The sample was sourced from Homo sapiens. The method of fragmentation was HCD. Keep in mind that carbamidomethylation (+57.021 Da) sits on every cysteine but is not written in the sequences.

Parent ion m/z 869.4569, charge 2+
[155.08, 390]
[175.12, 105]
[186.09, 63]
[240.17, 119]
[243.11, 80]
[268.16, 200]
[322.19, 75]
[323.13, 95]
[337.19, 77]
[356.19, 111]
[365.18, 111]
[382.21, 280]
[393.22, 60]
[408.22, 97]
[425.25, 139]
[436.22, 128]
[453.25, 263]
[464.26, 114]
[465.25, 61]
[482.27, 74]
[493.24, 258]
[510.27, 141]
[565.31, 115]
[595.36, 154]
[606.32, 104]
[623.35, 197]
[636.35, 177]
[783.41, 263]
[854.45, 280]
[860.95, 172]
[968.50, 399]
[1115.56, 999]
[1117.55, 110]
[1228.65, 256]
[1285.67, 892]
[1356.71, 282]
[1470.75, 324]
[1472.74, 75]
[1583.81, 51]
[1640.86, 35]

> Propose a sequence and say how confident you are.
PGINAGIFNAFATAAFR, 99%

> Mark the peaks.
{"175.12": "y1 +R", "322.19": "y2 +F", "393.22": "y3 +A", "464.26": "y4 +A", "565.31": "y5 +T", "636.35": "y6 +A", "783.41": "y7 +F", "854.45": "y8 +A", "968.50": "y9 +N", "1115.56": "y10 +F", "1228.65": "y11 +I", "1285.67": "y12 +G", "1356.71": "y13 +A", "1470.75": "y14 +N", "1640.86": "y16 +GI", "155.08": "b2 +PG", "268.16": "b3 +I", "382.21": "b4 +N", "453.25": "b5 +A", "510.27": "b6 +G", "623.35": "b7 +I", "365.18": "b4-NH3", "436.22": "b5-NH3", "493.24": "b6-NH3", "606.32": "b7-NH3", "240.17": "a3", "425.25": "a5", "482.27": "a6", "595.36": "a7", "860.95": "parent-NH3²⁺", "186.09": "internal NA", "243.11": "internal NAG", "356.19": "internal GINA"}

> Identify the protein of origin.
Peroxidasin homolog (PXDN, Q92626), residues 1055 to 1071.

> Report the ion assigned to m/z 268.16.
Assignment for m/z 268.16: b3, i.e. the first 3 residues (PGI), charge 1+.

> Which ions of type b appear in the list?
b2, b3, b4, b5, b6 and b7.

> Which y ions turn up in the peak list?
y1, y2, y3, y4, y5, y6, y7, y8, y9, y10, y11, y12, y13, y14 and y16.